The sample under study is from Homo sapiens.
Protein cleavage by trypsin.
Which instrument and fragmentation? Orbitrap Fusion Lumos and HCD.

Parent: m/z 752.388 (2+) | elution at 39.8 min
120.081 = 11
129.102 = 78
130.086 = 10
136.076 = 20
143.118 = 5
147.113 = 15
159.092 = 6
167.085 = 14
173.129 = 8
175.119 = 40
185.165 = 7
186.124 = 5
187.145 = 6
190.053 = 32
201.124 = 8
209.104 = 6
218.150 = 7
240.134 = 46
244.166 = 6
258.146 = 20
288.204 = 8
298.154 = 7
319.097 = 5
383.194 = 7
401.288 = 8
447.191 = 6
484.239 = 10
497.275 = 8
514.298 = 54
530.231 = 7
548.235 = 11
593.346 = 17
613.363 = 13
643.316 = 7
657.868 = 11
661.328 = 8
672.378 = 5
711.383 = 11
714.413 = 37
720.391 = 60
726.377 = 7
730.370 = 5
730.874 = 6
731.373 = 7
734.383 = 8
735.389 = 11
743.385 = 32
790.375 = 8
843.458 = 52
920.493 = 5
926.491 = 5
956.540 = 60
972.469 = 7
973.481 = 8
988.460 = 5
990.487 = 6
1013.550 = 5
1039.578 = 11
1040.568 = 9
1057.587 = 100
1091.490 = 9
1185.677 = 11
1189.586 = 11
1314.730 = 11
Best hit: [Acetyl]-M[Oxidation]EKTLETVPLER
Confidence in the match: 99%
Modifications: acetylation on the N-terminus and oxidation on M1
Molecular formula: C64H110N16O23S
Monoisotopic mass: 1502.7650 Da
Explained intensity: 70%
Cleavages seen: 9 of 11
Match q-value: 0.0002
Protein's organism: Homo sapiens
Measured neutral mass: 1502.761 Da
Peak identities: 175.119 (y1); 514.298 (y4); 613.363 (y5); 714.413 (y6); 843.458 (y7); 956.540 (y8); 1057.587 (y9); 1185.677 (y10); 593.346 (y10 2+); 1314.730 (y11); 657.868 (y11 2+); 190.053 (b1); 319.097 (b2); 447.191 (b3); 548.235 (b4); 661.328 (b5); 790.375 (b6); 990.487 (b8); 497.275 (y4-NH3); 1039.578 (y9-H2O); 1040.568 (y9-NH3); 383.194 (b3-CH4SO); 484.239 (b4-CH4SO); 530.231 (b4-H2O); 643.316 (b5-H2O); 972.469 (b8-H2O); 720.391 (p-CH4SO 2+); 743.385 (p-H2O 2+); 173.129 (int TV-CO); 201.124 (int TV); 240.134 (int EK-H2O); 258.146 (int EK); 973.481 (b8-H2O isotope)